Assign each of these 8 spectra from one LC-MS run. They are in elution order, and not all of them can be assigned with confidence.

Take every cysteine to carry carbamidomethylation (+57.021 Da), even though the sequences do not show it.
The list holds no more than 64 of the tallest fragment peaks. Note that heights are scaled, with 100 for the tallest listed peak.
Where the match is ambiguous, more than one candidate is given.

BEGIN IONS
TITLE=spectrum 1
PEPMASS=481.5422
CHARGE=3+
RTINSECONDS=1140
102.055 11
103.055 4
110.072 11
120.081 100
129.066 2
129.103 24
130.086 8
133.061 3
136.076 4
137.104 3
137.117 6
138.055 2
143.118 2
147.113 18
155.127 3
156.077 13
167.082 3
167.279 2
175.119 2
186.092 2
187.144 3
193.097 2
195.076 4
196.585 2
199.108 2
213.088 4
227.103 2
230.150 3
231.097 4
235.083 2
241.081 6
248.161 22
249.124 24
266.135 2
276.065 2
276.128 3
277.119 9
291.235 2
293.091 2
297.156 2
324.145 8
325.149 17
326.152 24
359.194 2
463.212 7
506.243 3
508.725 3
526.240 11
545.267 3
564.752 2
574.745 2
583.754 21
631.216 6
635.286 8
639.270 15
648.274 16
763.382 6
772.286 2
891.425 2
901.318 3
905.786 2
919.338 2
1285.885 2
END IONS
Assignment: FEDCQKEEETK (almost certain)
From protein: Centriolin (CNTRL, Q7Z7A1)
Position in protein: 1915-1925
Fragment assignments: 147.113 y1, 248.161 y2, 506.243 y4, 635.286 y5, 763.382 y6, 526.240 y8++, 583.754 y9++, 648.274 y10++, 277.119 b2, 129.103 y1-H2O, 130.086 y1-NH3, 230.150 y2-H2O, 359.194 y3-H2O, 574.745 y9-H2O++, 639.270 y10-H2O++, 249.124 a2, 213.088 internal ET-H2O, 231.097 internal ET, 276.065 internal DC, 102.055 immonium E, 120.081 immonium F

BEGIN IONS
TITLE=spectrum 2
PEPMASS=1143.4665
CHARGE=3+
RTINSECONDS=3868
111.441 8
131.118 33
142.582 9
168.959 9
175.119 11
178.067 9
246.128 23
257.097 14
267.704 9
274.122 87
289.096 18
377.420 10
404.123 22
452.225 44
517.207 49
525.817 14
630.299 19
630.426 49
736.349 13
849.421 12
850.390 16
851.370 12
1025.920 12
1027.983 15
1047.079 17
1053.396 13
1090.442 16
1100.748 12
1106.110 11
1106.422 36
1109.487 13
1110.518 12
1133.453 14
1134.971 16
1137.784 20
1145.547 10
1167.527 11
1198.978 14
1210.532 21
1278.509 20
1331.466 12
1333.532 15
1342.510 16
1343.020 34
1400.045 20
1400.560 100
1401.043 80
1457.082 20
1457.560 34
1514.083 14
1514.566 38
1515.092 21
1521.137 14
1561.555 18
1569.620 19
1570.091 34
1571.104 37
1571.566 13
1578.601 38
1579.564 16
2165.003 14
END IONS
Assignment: LCQDIDECESGAHQCSEAQTCVNFHGGYR (highly likely)
From protein: EGF-containing fibulin-like extracellular matrix protein 2 (EFEMP2, O95967)
Position in protein: 280-308
Fragment assignments: 175.119 y1, 452.225 y4, 736.349 y6, 850.390 y7, 1109.487 y9, 1210.532 y10, 1025.920 y17++, 1400.045 y24++, 1514.083 y26++, 274.122 b2, 517.207 b4, 630.299 b5, 1333.532 y23-H2O++, 1569.620 y27-NH3++, 246.128 a2, 1137.784 p-NH3+++, 404.123 internal CQD

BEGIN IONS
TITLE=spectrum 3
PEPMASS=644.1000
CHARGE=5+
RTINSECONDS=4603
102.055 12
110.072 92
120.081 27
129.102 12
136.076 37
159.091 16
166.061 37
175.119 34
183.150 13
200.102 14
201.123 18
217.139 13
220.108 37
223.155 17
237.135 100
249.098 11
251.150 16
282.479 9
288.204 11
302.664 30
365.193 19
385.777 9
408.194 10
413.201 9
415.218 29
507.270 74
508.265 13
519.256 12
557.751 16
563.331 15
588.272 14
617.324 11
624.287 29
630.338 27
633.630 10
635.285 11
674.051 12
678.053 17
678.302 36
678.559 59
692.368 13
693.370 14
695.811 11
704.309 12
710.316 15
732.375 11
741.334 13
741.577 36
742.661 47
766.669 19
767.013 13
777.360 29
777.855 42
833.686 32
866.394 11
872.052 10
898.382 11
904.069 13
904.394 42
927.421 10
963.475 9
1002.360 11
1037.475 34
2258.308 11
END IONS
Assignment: VHQAAPLSDAPHDDAHGNFQYDHEAFLGR with an M+1 precursor (more likely than not); alternatively VHQAAPLSDAPHDDAHGN[Deamidated]FQYDHEAFLGR (less likely)
From protein: Reticulocalbin-3 (RCN3, Q96D15)
Position in protein: 34-62
Fragment assignments, taking the likeliest candidate: 175.119 y1, 563.331 y5, 692.368 y6, 415.218 y7++, 777.360 y13++, 710.316 y18+++, 742.661 y19+++, 833.686 y22+++, 927.421 y25+++, 237.135 b2, 365.193 b3, 507.270 b5, 302.664 b6++, 200.102 internal QA, 201.123 internal LS, 413.201 internal PLSD, 102.055 immonium E, 110.072 immonium H, 120.081 immonium F, 136.076 immonium Y, 693.370 y6 isotope, 777.855 y13++ isotope

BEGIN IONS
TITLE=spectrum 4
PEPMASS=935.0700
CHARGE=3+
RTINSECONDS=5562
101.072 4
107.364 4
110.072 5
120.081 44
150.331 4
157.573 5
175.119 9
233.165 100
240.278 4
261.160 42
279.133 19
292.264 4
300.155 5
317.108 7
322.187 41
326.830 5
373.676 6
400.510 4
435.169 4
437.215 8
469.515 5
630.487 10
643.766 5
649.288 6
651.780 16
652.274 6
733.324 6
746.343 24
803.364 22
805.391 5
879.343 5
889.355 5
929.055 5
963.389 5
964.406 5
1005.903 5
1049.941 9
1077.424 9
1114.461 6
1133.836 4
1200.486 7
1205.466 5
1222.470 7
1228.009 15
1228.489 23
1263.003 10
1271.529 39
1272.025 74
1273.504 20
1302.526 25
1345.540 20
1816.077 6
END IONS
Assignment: IFSGGDQSFSHYSSPQNCGPPDDFR with an M+1 precursor (more likely than not); alternatively IFSGGDQSFSHYSSPQ[Deamidated]NCGPPDDFR (less likely)
From protein: Probable E3 ubiquitin-protein ligase HERC4 (HERC4, Q5GLZ8)
Position in protein: 367-391
Fragment assignments, taking the likeliest candidate: 175.119 y1, 322.187 y2, 437.215 y3, 649.288 y5, 746.343 y6, 373.676 y6++, 803.364 y7, 963.389 y8, 1077.424 y9, 651.780 y11++, 1228.009 y22++, 1271.529 y23++, 261.160 b2, 1263.003 y23-NH3++, 233.165 a2, 929.055 p-NH3+++, 317.108 internal SGGD, 101.072 immonium Q, 110.072 immonium H, 120.081 immonium F, 1272.025 y23++ isotope

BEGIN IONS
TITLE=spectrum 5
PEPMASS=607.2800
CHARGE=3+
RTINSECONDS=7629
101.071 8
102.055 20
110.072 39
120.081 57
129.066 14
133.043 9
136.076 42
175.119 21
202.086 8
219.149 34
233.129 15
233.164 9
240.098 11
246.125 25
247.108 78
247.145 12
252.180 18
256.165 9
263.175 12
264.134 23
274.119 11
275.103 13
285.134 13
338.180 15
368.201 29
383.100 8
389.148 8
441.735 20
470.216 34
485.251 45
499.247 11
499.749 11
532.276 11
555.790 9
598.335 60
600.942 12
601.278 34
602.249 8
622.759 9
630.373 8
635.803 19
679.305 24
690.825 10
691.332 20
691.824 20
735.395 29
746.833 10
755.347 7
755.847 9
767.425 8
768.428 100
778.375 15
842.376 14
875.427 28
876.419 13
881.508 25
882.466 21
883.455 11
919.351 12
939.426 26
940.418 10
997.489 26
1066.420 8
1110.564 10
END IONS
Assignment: QYEQCLDFHLFYR with an M+1 precursor (highly likely)
From protein: Spectrin alpha chain, erythrocytic 1 (SPTA1, P02549)
Position in protein: 471-483
Fragment assignments: 175.119 y1, 338.180 y2, 485.251 y3, 598.335 y4, 735.395 y5, 368.201 y5++, 882.466 y6, 441.735 y6++, 997.489 y7, 499.247 y7++, 1110.564 y8, 555.790 y8++, 635.803 y9++, 690.825 y10-H2O++, 755.347 y11-H2O++, 755.847 y11-NH3++, 274.119 b2-H2O, 275.103 b2-NH3, 919.351 b7-H2O, 1066.420 b8-H2O, 602.249 b9-H2O++, 101.071 a1, 264.134 a2, 600.942 p-H2O+++, 601.278 p-NH3+++, 285.134 internal FH, 389.148 internal CLD, 102.055 immonium E, 110.072 immonium H, 120.081 immonium F, 133.043 immonium C(cam), 136.076 immonium Y, 499.749 y7++ isotope, 691.332 y10-H2O++ isotope

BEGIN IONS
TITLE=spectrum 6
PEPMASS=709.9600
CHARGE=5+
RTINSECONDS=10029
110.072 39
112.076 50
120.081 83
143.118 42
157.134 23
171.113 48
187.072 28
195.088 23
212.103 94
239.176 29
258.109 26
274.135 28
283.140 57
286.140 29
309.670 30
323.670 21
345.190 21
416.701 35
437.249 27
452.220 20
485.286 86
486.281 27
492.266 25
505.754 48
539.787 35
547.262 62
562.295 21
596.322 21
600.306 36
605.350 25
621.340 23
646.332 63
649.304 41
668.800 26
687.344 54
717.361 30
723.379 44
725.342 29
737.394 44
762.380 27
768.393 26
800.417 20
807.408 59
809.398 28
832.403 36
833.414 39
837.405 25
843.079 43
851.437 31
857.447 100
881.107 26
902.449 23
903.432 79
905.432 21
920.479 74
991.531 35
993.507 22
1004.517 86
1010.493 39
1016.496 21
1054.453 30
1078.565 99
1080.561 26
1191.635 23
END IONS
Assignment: [Acetyl]-GHGKKVADALTNAVAHVDDMPNALSALSDLHAHK (highly likely)
From protein: Hemoglobin subunit alpha (HBA1, P69905)
Position in protein: 58-91
Fragment assignments: 492.266 y4, 605.350 y5, 807.408 y7, 920.479 y8, 991.531 y9, 1078.565 y10, 539.787 y10++, 1191.635 y11, 596.322 y11++, 737.394 y14++, 809.398 y23+++, 843.079 y24+++, 258.109 internal ADA, 283.140 internal PNA, 286.140 internal VAD, 110.072 immonium H

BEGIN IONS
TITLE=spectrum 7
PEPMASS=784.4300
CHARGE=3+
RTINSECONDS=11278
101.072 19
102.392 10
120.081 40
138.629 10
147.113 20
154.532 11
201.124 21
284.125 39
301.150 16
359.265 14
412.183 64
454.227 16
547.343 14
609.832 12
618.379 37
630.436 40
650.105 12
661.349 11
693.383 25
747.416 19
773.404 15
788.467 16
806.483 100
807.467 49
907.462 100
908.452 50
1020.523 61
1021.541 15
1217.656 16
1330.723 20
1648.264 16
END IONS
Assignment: EVTLHLLPGEQLLCEASTVLK with an M+1 precursor (highly likely)
From protein: Myotubularin-related protein 12 (MTMR12, Q9C0I1)
Position in protein: 40-60
Fragment assignments: 147.113 y1, 359.265 y3, 547.343 y5, 618.379 y6, 747.416 y7, 907.462 y8, 454.227 y8++, 1020.523 y9, 693.383 b6, 806.483 b7, 1217.656 b11, 1330.723 b12, 788.467 b7-H2O, 201.124 a2, 284.125 internal PGE, 412.183 internal PGEQ, 101.072 immonium Q

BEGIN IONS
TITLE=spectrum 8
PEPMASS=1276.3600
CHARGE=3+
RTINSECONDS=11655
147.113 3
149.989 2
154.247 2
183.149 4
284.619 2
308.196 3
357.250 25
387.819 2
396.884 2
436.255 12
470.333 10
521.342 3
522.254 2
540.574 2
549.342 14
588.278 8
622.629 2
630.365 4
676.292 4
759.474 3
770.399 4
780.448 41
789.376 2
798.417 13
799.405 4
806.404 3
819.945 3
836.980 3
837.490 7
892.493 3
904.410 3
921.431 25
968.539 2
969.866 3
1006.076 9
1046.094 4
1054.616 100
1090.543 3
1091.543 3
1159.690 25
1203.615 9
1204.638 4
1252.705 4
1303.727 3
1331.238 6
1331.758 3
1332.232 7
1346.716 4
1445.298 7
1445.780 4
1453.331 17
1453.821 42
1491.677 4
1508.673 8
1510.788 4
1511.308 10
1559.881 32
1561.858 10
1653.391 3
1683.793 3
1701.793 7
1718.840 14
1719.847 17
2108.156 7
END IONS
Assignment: LSSSFGNLDPFGTGQ[Deamidated]PLPPLQIPQQTAQHSIVLPLK (highly likely); alternatively LSSSFGNLDPFGTGQPLPPLQIPQQTAQHSIVLPLK with an M+1 precursor (less likely)
From protein: Protein transport protein Sec31A (SEC31A, O94979)
Position in protein: 349-384
Fragment assignments, taking the likeliest candidate: 147.113 y1, 357.250 y3, 470.333 y4, 1559.881 y14, 780.448 y14++, 836.980 y15++, 1006.076 y18++, 1054.616 y19++, 1159.690 y21++, 1252.705 y23++, 1331.758 y25++, 1453.821 y27++, 1511.308 y28++, 1653.391 y31++, 522.254 b5, 806.404 b8, 921.431 b9, 1719.847 b17, 892.493 y16-NH3++, 1046.094 y19-NH3++, 1445.298 y27-NH3++, 676.292 b7-NH3, 789.376 b8-NH3, 904.410 b9-NH3, 1491.677 b15-H2O, 1701.793 b17-H2O, 308.196 internal PLP, 436.255 internal PPLQ, 549.342 internal PPLQI

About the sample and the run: organism=Homo sapiens. Conditions of this sample: material: formalin-fixed paraffin-embedded tumor tissue; clinical group: diffuse large B-cell lymphoma; mixed: patient tumor and super-SILAC cell line standard; extract: tryptic peptides, strong anion exchange fractionation. Digestion of the proteins employed trypsin. Fragmentation by HCD.